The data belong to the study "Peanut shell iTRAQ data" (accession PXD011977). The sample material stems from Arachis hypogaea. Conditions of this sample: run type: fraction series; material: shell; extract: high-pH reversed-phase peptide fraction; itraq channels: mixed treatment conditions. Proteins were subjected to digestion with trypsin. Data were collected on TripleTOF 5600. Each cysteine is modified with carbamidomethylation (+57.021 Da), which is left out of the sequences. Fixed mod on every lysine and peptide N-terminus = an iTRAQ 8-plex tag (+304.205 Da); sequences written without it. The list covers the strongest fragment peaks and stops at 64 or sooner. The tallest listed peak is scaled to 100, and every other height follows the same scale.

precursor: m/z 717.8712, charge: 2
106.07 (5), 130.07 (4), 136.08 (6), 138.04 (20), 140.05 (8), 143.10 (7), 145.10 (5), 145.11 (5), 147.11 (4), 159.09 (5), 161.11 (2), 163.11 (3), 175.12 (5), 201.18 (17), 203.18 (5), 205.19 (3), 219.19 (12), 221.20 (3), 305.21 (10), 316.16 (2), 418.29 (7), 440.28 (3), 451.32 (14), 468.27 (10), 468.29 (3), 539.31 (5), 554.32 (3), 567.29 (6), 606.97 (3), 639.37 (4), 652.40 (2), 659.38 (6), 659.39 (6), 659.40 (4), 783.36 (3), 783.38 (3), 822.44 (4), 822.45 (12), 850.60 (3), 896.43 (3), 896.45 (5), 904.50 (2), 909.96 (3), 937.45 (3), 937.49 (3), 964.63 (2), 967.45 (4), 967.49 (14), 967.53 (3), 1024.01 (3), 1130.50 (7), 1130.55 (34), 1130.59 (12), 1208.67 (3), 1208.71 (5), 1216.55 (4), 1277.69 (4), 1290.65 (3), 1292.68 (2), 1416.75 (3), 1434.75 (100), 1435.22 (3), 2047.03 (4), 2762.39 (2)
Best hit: YALSESFSAR
Chance of being right: 0.90
Modifications: only the fixed ones
Calculated monoisotopic mass: 1433.7457 Da
Share of listed intensity explained: 37%
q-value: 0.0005
Protein: 2-hydroxyacyl-CoA lyase (Ahy_B05g074426, A0A444YYV3)
Residues whose order the peaks leave open: S4-E5, S6-A9
Assigned peaks: precursor (1434.75), y9 (967.49), b1 (468.27), whole tag (305.21), imm(Y) (136.08), y5 (567.29), y1 (175.12), b2 (539.31), y8 (896.45), b6-H2O (937.49), a1 (440.28), y7 (783.36), b3 (652.40), y3-NH3 (316.16)